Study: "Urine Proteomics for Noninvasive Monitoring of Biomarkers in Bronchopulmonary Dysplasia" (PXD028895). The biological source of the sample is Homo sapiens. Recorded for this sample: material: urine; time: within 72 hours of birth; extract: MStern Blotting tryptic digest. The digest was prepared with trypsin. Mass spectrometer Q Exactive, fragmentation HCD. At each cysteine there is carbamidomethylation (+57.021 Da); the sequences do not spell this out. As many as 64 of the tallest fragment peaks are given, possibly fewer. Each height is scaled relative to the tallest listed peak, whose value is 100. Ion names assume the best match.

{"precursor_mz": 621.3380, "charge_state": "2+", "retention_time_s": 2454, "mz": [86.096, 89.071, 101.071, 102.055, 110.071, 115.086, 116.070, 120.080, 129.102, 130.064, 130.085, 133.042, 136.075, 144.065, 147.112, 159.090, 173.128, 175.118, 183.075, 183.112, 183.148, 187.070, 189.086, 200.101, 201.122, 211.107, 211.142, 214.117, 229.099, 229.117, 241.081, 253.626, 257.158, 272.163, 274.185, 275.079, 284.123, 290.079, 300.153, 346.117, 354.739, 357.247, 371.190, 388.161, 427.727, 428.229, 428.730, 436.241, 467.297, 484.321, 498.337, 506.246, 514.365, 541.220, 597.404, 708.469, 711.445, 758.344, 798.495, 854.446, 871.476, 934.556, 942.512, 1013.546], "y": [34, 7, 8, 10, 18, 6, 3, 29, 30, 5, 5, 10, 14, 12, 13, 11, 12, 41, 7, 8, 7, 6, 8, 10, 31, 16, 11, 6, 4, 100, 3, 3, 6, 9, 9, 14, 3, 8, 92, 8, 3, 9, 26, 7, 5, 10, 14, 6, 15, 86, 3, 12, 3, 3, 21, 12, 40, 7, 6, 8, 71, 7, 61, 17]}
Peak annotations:
y_1 175.118
y_2 274.185
y_4 484.321
y_5 597.404
y_6 711.445
y_7 871.476
y_7(2+) 436.241
y_8 942.512
y_9 1013.546
b_2 229.117
b_3 300.153
b_4 371.190
b_7 758.344
y_2-NH3 257.158
y_4-NH3 467.297
y_7-NH3 854.446
y_7-NH3(2+) 427.727
b_2-H2O 211.107
a_1 102.055
a_2 201.122
int(LP-CO) 183.148
int(LP) 211.142
int(CN) 275.079
int(ACN) 346.117
int(CNL) 388.161
imm L/I 86.096
imm C(cam) 133.042
ID: (+27.99)-TVAACNLPIVR (probable)
Molecular formula: C53H92N16O16S | Intensity explained: 69% | Backbone bonds with an ion: 8 of 10 | Organism: Homo sapiens | Neutral mass: 1240.661 Da | Order taken from the database: T1-V2, P8-I9